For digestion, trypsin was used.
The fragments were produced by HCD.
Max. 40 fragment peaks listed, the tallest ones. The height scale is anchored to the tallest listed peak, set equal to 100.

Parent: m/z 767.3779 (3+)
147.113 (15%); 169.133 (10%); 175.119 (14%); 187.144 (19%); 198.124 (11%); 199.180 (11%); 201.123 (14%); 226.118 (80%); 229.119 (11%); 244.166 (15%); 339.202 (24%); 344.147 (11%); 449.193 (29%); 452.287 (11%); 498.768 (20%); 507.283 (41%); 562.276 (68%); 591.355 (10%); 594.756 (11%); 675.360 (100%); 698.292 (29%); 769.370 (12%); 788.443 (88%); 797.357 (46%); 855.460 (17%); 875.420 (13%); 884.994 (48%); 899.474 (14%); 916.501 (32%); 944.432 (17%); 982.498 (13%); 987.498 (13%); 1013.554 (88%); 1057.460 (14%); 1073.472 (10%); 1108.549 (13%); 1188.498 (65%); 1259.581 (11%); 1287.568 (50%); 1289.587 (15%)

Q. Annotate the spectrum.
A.
175.119	y1+
449.193	y3+
562.276	y4+
675.360	y5+
788.443	y6+
916.501	y7+
1013.554	y8+
507.283	y8++
698.292	b6+
797.357	b7+
944.432	b8+
1073.472	b9+
1188.498	b10+
594.756	b10++
1287.568	b11+
899.474	y7-NH3+
498.768	y8-NH3++
769.370	a7+
198.124	int. PQ-CO
201.123	int. DL-CO
226.118	int. PQ
229.119	int. DL
339.202	int. PQI
344.147	int. EDV
452.287	int. PQIL

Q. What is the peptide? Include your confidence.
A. MSDLNHVFEDVPQILINC[Carbamidomethyl]R (very strong)